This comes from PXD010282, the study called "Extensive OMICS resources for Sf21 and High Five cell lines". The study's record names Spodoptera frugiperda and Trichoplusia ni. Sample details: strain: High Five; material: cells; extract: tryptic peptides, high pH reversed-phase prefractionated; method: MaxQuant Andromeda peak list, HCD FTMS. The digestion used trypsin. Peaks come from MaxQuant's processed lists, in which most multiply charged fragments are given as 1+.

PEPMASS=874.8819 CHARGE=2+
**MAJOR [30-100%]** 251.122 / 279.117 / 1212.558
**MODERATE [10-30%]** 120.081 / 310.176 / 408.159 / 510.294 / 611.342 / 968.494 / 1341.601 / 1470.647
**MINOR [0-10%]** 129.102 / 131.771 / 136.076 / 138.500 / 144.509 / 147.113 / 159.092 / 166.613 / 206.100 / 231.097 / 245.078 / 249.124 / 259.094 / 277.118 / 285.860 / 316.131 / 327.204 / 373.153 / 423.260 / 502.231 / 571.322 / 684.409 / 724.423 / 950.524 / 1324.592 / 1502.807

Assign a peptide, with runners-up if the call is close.
MFEEN[+0.9840]EDEITSLYK, highly likely, 95%

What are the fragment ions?
  120.081 imm. F
  129.102 y(1)-H2O
  136.076 imm. Y
  147.113 y(1)
  231.097 internal EE-CO
  245.078 internal EN[+0.9840]
  249.124 internal FE-CO
  251.122 a(2)
  259.094 internal EE
  277.118 internal FE
  279.117 b(2)
  310.176 y(2)
  408.159 b(3)
  423.260 y(3)
  510.294 y(4)
  611.342 y(5)
  724.423 y(6)
  968.494 y(8)
  1212.558 y(10)
  1324.592 y(11)-NH3
  1341.601 y(11)
  1470.647 y(12)

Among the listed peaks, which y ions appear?
y1, y2, y3, y4, y5, y6, y8, y10, y11 and y12.

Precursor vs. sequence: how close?
-0.3 ppm, based on a calculated m/z of 874.8822.